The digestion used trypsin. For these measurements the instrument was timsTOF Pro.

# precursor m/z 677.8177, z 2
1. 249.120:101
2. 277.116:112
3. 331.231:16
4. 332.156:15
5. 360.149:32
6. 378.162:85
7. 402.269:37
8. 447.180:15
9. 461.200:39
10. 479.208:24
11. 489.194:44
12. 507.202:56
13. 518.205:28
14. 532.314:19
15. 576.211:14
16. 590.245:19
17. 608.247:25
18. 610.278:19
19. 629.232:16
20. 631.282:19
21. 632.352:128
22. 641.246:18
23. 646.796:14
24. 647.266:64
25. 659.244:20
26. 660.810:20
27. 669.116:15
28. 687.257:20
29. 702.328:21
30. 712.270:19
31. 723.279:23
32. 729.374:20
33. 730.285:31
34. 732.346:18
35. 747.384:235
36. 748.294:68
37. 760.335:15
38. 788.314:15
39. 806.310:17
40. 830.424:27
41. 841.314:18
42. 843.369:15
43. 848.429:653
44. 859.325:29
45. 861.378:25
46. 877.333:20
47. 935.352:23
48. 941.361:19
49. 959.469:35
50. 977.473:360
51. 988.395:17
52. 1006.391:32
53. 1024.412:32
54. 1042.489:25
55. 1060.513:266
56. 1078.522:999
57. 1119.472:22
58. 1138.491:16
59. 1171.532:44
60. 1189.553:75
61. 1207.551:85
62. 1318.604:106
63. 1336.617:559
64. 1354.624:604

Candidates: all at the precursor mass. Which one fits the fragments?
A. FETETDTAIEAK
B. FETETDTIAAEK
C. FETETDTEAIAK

C
Ion matches (b and y): 11 for A, 11 for B and 14 for C.

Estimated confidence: 0.99
Peaks accounted for:
* 249.120 = a2
* 277.116 = b2
* 331.231 = y3
* 360.149 = b3-H2O
* 378.162 = b3
* 402.269 = y4
* 479.208 = a4
* 489.194 = b4-H2O
* 507.202 = b4
* 590.245 = b5-H2O
* 608.247 = b5
* 632.352 = y6
* 723.279 = b6
* 729.374 = y7-H2O
* 747.384 = y7
* 806.310 = b7-H2O
* 830.424 = y8-H2O
* 848.429 = y8
* 935.352 = b8-H2O
* 959.469 = y9-H2O
* 977.473 = y9
* 1006.391 = b9-H2O
* 1024.412 = b9
* 1060.513 = y10-H2O
* 1078.522 = y10
* 1119.472 = b10-H2O
* 1189.553 = y11-H2O
* 1207.551 = y11
* 1354.624 = parent